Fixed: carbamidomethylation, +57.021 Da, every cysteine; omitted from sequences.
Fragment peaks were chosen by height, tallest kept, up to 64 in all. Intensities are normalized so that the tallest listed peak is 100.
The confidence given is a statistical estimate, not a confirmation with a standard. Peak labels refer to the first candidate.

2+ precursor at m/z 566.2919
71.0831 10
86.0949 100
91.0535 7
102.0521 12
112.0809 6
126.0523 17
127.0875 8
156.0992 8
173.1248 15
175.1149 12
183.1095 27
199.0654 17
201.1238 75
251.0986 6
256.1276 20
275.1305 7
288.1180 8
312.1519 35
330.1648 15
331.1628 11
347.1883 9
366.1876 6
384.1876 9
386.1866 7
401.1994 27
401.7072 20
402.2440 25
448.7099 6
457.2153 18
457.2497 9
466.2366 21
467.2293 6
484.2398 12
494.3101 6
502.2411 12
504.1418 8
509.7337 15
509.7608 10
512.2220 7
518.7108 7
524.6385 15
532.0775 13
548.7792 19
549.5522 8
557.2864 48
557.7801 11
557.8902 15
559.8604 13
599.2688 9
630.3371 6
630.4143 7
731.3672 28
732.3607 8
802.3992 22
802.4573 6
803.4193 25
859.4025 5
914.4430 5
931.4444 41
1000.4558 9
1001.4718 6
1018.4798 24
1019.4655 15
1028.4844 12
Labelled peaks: {"y1": 175.1149, "y4": 402.2440, "y6": 630.3371, "y7": 731.3672, "y7++": 366.1876, "y8": 802.3992, "y8++": 401.7072, "y9": 931.4444, "y9++": 466.2366, "y10": 1018.4798, "b2": 201.1238, "b3": 330.1648, "b4": 401.1994, "b5": 502.2411, "y9-NH3": 914.4430, "y9-H2O++": 457.2153, "y10-H2O": 1000.4558, "y10-NH3": 1001.4718, "b2-H2O": 183.1095, "b3-H2O": 312.1519, "b5-H2O": 484.2398, "b6-NH3": 599.2688, "a2": 173.1248, "p-H2O++": 557.2864, "p-NH3++": 557.7801, "internal SEA": 288.1180, "Imm-L/I": 86.0949}
Rank 1: ISEATNNGGLR (high)
Elemental formula: C45H78N16O18 | Error: +1.1 ppm | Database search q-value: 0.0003

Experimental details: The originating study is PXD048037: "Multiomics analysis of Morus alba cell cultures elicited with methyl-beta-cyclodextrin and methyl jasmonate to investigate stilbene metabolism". Taxon: Morus alba. Experimental condition: material: suspension culture cells; extract: total protein, phenol extraction, tryptic digest. The protease here was trypsin. Instrument = 6550 iFunnel Q-TOF LC/MS; fragmentation = CID.